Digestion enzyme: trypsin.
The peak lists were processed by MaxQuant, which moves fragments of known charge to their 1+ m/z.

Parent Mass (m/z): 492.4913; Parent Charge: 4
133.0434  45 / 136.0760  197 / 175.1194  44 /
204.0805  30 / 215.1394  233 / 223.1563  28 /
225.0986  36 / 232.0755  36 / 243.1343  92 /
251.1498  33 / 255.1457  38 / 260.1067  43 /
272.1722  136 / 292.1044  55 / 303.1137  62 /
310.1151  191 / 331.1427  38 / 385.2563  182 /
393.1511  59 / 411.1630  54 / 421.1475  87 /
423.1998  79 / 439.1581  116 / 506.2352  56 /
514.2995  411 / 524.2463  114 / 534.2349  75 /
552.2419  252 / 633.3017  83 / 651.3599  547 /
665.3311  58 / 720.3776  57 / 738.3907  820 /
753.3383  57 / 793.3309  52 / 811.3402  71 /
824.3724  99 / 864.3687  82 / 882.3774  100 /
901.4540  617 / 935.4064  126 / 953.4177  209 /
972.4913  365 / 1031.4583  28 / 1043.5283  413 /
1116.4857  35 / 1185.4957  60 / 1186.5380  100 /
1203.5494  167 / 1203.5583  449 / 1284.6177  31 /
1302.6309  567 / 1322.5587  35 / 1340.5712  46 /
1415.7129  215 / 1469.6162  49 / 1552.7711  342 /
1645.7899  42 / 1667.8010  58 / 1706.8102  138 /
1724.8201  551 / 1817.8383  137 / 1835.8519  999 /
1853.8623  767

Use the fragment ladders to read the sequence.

With m/z 492.4913 and charge 4+, the precursor has a neutral mass of 1965.936 Da.

y series, read from the C-terminus, beginning at water plus a proton (19.018):
y1 175.1194: +156.1016 = R
y2 272.1722: +97.0528 = P
y3 385.2563: +113.0841 = L/I
y4 514.2995: +129.0432 = E
y5 651.3599: +137.0604 = H
y6 738.3907: +87.0308 = S
y7 901.4540: +163.0633 = Y
y8 972.4913: +71.0373 = A
y9 1043.5283: +71.0370 = A
y10 1203.5583: +160.0300 = C(+57.02)
y11 1302.6309: +99.0726 = V
y12 1415.7129: +113.0820 = L/I
y13 1552.7711: +137.0582 = H
y14 1667.8010: +115.0299 = D
y15 1724.8201: +57.0191 = G
y16 1853.8623: +129.0422 = E
Final y -> MH+: 113.08 = L/I

With a proton (1.007) as the starting point, the b ladder from the N-terminus reads:
b2 243.1343: +242.1270 = possibly E + L/I, or K + N (order not shown)
b(n) 552.2419: +309.1076 = an unread stretch
b(n) 665.3311: +113.0892 = L/I

The matching peptide is IEGDHIVC[Carbamidomethyl]AAYSHELPR; 1965.937 Da is its calculated mass. The steps do not tell L from I, so the letters chosen there are not shown by the ladders.

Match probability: 99%
Fragment assignments: 133.0434 immonium C(cam); 136.0760 immonium Y; 175.1194 y1; 204.0805 internal C[Carbamidomethyl]A-CO; 215.1394 a2; 223.1563 internal HI-CO; 225.0986 internal SH; 232.0755 internal C[Carbamidomethyl]A; 243.1343 b2; 251.1498 internal HI; 255.1457 y2-NH3; 260.1067 internal VC[Carbamidomethyl]; 272.1722 y2; 303.1137 internal C[Carbamidomethyl]AA; 310.1151 internal GDH; 331.1427 internal VC[Carbamidomethyl]A; 385.2563 y3; 423.1998 internal GDHI; 439.1581 internal EGDH; 514.2995 y4; 524.2463 a5; 534.2349 b5-H2O; 552.2419 b5; 651.3599 y5; 665.3311 b6; 720.3776 y6-H2O; 738.3907 y6; 901.4540 y7; 972.4913 y8; 1043.5283 y9; 1186.5380 y10-NH3; 1203.5583 y10; 1284.6177 y11-H2O; 1302.6309 y11; 1415.7129 y12; 1552.7711 y13; 1667.8010 y14; 1706.8102 y15-H2O; 1724.8201 y15; 1835.8519 y16-H2O; 1853.8623 y16